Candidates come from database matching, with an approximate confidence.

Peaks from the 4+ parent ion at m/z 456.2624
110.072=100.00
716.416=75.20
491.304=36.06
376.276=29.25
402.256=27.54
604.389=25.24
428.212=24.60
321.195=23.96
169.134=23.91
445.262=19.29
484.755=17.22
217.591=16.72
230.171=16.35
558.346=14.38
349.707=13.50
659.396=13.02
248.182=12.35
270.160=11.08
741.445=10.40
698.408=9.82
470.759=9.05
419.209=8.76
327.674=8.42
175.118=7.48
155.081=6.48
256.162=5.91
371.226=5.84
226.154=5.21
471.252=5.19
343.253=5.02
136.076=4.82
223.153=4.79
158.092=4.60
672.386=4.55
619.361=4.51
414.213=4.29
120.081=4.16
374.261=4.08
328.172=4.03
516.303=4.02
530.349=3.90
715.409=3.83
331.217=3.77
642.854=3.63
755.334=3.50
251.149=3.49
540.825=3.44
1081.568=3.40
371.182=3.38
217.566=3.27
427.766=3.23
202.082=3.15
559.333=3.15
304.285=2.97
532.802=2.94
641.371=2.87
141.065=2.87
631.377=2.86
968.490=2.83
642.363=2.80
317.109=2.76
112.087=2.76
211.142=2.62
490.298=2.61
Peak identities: y1 +K[TMT6plex] 376.276, y2 +D 491.304, y3 +I 604.389, y4 +H 741.445, y4 2+ 371.226, y5 2+ +L 427.766, y9 2+ 642.363, b1 +[TMT6plex]-T 331.217, b2 +A 402.256, b3 2+ +H 270.160, b4 2+ +D 327.674, b6 2+ +SN 428.212, b7 +I 968.490, b7 2+ 484.755, b8 +L 1081.568, b6-H2O 2+ 419.209, a2 374.261, internal SN 202.082, internal LH-CO 223.153, internal LH 251.149, internal DSN 317.109, immonium H 110.072, whole tag 230.171
Likeliest peptide: [TMT6plex]-TAHDSNILHIDK[TMT6plex]
Chance of being right: 99%
Competing matches: nothing close
Mods: a TMT 6/10/11-plex tag on the N-terminus and a TMT 6/10/11-plex tag on K12
Chemical formula: C74[13C]8H134N20[15N]2O24
Calculated monoisotopic mass: 1821.0150 Da
Precursor mass error: +3.0 ppm
Intensity explained: 50%
Bond coverage: 10 of 11
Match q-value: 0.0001
Protein match: WD repeat-containing protein 41 (Wdr41, B2RYI7)
Protein positions: 320-331
Organism: Rattus norvegicus

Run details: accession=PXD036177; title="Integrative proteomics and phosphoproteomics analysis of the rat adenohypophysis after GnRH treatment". In terms of species, the sample is from Rattus norvegicus. The study asks how gonadotropin-releasing hormone (GnRH) stimulation changes protein abundance and protein phosphorylation in the rat adenohypophysis, in relation to FSH synthesis and secretion. Male rats received a GnRH analog (gonadorelin) or served as negative controls, three pooled replicates per group. Samples were TMT-labelled, combined, fractionated by high-pH HPLC and analysed for the proteome and an IMAC-enriched phosphoproteome. The sample: material: adenohypophysis; multiplexed conditions: negative control and GnRH (gonadorelin) treated. Digestion protease: trypsin. Peptides were fragmented with HCD and the spectra were recorded on Q Exactive HF.